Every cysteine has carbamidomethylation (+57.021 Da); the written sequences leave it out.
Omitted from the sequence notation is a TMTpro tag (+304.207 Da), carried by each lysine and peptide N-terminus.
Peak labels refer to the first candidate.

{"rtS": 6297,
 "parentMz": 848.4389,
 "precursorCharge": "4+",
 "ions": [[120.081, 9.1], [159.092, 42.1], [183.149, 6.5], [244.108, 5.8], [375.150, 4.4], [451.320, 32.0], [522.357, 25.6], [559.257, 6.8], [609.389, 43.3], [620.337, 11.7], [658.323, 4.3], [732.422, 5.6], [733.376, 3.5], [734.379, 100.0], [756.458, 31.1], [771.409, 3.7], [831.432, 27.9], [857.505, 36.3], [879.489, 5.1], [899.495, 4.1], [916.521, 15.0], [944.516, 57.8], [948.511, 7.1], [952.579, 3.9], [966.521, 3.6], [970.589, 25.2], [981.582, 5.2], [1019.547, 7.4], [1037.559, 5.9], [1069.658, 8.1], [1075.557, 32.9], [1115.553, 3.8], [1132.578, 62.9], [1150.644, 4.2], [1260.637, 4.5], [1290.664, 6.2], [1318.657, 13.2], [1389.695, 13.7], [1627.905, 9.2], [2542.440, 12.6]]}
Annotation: 451.320 -> y1; 522.357 -> y2; 609.389 -> y3; 756.458 -> y4; 857.505 -> y5; 970.589 -> y6; 1069.658 -> y7; 1627.905 -> y12; 620.337 -> b2; 734.379 -> b3; 831.432 -> b4; 944.516 -> b5; 1075.557 -> b6; 1132.578 -> b7; 1318.657 -> b8; 1389.695 -> b9; 952.579 -> y6-H2O; 1115.553 -> b7-NH3; 916.521 -> a5; 1290.664 -> a8; 244.108 -> int(GW); 375.150 -> int(MGW); 559.257 -> int(PLSNM(+15.99)); 658.323 -> int(PLSNM(+15.99)V); 120.081 -> F immonium; 159.092 -> W immonium
Peptide: WENPLMGWASTADPLSNM(+15.99)VLTFSAK
Conf.: firm, 99%
Theoretical neutral mass: 3389.7285 Da | Precursor mass error: -0.6 ppm | Bonds covered: 16 of 24 | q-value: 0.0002 | Protein match: NADH dehydrogenase [ubiquinone] iron-sulfur protein 4, mitochondrial (Ndufs4, Q5XIF3) | Precursor neutral mass: 3389.726 Da | Residues whose order the peaks leave open: W1-E2, S10-D13, P14-M18

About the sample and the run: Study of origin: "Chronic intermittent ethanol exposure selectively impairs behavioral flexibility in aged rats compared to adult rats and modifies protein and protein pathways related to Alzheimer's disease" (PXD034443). Sample source (organism): Rattus norvegicus. The sample: material: hippocampus; time: young adult (8 weeks old at start); tmt mix: ethanol gavage and water gavage rats; fraction: 16. The enzyme used for digestion was trypsin. Instrument of acquisition: Q Exactive HF.